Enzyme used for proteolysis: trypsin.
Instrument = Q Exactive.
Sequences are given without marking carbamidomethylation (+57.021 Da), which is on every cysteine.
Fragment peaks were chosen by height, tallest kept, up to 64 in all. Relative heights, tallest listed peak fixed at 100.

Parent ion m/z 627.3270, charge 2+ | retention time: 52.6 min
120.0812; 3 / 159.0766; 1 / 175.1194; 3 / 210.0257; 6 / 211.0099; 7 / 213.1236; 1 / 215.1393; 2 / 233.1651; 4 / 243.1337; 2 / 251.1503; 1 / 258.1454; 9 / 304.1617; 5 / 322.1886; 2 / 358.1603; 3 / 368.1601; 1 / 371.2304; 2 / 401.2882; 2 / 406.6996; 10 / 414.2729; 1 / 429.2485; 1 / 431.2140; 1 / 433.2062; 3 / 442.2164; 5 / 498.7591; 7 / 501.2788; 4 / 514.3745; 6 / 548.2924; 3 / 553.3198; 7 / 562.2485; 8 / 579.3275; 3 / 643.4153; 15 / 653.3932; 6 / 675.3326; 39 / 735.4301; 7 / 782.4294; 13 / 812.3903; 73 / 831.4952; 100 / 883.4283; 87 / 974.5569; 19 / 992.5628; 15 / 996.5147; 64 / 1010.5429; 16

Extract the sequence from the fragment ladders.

Given a precursor m/z of 627.3270 and a charge of 2+, the neutral mass equals 1252.639 Da.

For the y series, read from the C-terminus and start from water plus a proton (19.018):
y1 175.1194: +156.1016 = R
y2 304.1617: +129.0423 = E
y3 433.2062: +129.0445 = E
y4 562.2485: +129.0423 = E
y5 675.3326: +113.0841 = L/I
y6 812.3903: +137.0577 = H
y7 883.4283: +71.0380 = A
y8 996.5147: +113.0864 = L/I
Beyond the last y ion, up to the whole peptide (MH+): 257.13 = tentatively A + W, or E + K, or R + T, order unknown

Reading the b ions from the N-terminus, with a proton (1.007) as the start:
b2 159.0766: +158.0693 = tentatively A + S, or G + T, order unknown
b3 258.1454: +99.0688 = V
b4 371.2304: +113.0850 = L/I
b6 579.3275: +208.0971 = tentatively A + H, order unknown

What the steps support is [gap 158.0693]VLAHLEEER; they leave the rest open. L stands for leucine or isoleucine, which have the same mass.

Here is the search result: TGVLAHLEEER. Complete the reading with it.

158.0693: TG, 158.069 by calculation
Calculated mass 1252.641 Da; observed 1252.639 Da.

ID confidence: high, 99%
Explained peaks: 175.1194 y1 | 304.1617 y2 | 433.2062 y3 | 562.2485 y4 | 675.3326 y5 | 812.3903 y6 | 406.6996 y6++ | 883.4283 y7 | 442.2164 y7++ | 996.5147 y8 | 498.7591 y8++ | 548.2924 y9++ | 159.0766 b2 | 258.1454 b3 | 371.2304 b4 | 579.3275 b6 | 215.1393 int(LE-CO) | 243.1337 int(LE) | 251.1503 int(HL) | 322.1886 int(LAH)